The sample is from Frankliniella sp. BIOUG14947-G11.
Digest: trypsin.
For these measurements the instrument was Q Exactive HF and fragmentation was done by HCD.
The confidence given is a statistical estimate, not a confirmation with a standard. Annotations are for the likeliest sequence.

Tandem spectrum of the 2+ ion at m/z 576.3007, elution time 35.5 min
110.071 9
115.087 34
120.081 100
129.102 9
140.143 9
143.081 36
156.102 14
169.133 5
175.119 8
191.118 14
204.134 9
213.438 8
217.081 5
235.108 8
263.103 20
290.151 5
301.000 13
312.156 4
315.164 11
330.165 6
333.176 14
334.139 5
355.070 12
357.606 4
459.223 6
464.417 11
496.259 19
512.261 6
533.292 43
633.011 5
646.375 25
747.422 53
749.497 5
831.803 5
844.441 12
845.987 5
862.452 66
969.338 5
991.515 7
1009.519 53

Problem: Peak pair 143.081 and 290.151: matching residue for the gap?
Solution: The step is 147.070; phenylalanine (F) has residue mass 147.068 and matches it.

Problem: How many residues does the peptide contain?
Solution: Residue count: 10.

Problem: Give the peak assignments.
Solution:
204.134 → y(2)+
333.176 → y(3)+
533.292 → y(4)+
646.375 → y(5)+
747.422 → y(6)+
862.452 → y(7)+
1009.519 → y(8)+
143.081 → b(2)+
290.151 → b(3)+
129.102 → y(1)-H2O+
315.164 → y(3)-H2O+
844.441 → y(7)-H2O+
991.515 → y(8)-H2O+
496.259 → y(8)-H2O++
115.087 → a(2)+
217.081 → int DT
235.108 → int FD-CO
263.103 → int FD
312.156 → int K(+72.02)E-H2O
330.165 → int K(+72.02)E
334.139 → int AFD
120.081 → immonium F

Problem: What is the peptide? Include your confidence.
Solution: AAFDTIK(+72.02)EGK, probability 90%

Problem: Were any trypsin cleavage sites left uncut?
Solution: Zero.